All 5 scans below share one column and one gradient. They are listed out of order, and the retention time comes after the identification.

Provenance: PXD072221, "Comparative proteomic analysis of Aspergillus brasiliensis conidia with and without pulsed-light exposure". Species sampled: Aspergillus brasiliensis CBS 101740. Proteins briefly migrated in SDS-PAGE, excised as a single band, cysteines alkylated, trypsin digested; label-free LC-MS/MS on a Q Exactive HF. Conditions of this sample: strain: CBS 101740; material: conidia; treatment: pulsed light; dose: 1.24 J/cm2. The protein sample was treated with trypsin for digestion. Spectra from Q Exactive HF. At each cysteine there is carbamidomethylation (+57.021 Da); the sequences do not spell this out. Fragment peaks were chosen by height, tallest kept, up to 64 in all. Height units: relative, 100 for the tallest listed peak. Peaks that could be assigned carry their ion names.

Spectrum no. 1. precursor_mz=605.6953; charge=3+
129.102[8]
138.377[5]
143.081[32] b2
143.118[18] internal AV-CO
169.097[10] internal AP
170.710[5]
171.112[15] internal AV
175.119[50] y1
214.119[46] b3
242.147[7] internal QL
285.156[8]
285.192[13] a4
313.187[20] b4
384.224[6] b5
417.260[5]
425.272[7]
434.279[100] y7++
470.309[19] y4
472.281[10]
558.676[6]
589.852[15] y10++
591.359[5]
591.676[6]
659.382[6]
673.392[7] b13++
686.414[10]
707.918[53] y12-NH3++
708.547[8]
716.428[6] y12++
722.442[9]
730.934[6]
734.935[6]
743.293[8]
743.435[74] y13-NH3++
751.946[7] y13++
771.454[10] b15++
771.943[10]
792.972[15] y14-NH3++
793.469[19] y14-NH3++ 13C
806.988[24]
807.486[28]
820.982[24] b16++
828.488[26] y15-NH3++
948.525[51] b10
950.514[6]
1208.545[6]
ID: AAAVAPRPVDQLRPVVR, probability 0.99
Elution time: 30.6 minutes

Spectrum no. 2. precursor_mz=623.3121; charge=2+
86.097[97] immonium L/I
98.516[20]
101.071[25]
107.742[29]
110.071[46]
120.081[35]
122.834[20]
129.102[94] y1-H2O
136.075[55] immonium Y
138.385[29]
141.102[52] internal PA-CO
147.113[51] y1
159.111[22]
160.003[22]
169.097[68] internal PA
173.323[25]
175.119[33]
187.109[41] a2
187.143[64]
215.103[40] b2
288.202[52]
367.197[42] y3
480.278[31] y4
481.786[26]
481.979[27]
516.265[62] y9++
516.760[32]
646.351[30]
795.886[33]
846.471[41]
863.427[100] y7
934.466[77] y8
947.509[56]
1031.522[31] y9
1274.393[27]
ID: VDPAGYYIGYK, probability 0.99
Elution time: 48.6 minutes

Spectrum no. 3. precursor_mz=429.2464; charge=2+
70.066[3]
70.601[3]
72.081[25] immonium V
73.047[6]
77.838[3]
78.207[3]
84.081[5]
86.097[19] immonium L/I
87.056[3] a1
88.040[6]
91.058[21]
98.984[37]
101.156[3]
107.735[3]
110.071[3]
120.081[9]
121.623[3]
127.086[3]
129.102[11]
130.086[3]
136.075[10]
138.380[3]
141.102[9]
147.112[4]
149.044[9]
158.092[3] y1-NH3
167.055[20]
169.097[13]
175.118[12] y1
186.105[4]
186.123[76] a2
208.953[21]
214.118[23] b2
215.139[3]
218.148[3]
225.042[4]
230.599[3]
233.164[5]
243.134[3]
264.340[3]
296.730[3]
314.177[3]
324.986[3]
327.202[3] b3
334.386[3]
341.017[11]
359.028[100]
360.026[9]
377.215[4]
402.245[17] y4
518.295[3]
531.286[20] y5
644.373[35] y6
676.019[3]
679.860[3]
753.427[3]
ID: NVLEAGVR, probability 0.95
Elution time: 23.1 minutes

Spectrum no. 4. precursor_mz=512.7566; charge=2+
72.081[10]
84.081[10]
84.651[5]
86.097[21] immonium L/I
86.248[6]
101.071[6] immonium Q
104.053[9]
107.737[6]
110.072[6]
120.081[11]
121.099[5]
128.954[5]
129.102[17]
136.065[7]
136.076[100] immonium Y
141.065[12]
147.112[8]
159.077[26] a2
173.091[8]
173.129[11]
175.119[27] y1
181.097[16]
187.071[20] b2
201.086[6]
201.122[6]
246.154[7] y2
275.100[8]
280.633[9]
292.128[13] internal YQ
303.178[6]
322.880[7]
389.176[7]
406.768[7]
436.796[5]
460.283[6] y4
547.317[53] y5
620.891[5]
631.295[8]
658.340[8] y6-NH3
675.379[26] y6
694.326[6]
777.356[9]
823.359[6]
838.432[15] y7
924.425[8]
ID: GEYQSTIAR, probability 0.99
Elution time: 14.6 minutes

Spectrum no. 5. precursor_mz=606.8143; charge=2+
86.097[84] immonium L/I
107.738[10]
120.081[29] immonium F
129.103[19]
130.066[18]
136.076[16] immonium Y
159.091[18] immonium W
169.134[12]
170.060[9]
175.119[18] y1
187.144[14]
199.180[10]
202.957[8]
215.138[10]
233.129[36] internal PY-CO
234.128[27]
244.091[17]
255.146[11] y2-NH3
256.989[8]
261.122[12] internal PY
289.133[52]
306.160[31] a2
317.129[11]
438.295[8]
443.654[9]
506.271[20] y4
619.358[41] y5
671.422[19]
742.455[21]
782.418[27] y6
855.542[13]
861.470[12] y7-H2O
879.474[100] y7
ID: WFPYLSFPR, probability 0.99
Elution time: 80.6 minutes